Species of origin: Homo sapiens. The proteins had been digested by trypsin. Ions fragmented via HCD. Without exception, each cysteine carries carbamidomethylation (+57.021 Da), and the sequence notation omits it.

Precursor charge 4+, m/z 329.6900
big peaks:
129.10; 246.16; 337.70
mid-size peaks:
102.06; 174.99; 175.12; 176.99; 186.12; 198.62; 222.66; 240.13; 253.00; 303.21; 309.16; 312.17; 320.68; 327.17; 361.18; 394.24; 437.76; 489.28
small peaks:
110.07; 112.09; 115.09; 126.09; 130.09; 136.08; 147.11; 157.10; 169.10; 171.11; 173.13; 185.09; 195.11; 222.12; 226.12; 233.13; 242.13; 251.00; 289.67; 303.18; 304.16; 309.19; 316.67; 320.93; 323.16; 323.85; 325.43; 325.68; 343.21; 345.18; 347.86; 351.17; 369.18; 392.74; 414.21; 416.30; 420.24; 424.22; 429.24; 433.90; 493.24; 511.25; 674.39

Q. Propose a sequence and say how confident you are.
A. EKSPSLGKKDAR, 99%

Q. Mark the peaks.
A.
m/z 246.16: y_2
m/z 337.70: y_6++
m/z 394.24: y_7++
m/z 327.17: b_3-H2O
m/z 175.12: y_1
m/z 240.13: b_2-H2O
m/z 489.28: y_4
m/z 102.06: a_1
m/z 361.18: y_3
m/z 437.76: y_8++
m/z 511.25: b_5-H2O
m/z 674.39: y_6
m/z 325.43: prec-NH3++++
m/z 112.09: imm R-NH3
m/z 424.22: b_4-H2O
m/z 309.19: y_5++
m/z 429.24: y_8-NH3++
m/z 345.18: b_3

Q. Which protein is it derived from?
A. Ribosomal L1 domain-containing protein 1 (RSL1D1, O76021), residues 441 to 452.

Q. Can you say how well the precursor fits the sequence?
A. Theoretical m/z 329.6887; mass error +4.0 ppm.

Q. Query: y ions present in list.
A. y1, y2, y3, y4, y5, y6, y7 and y8.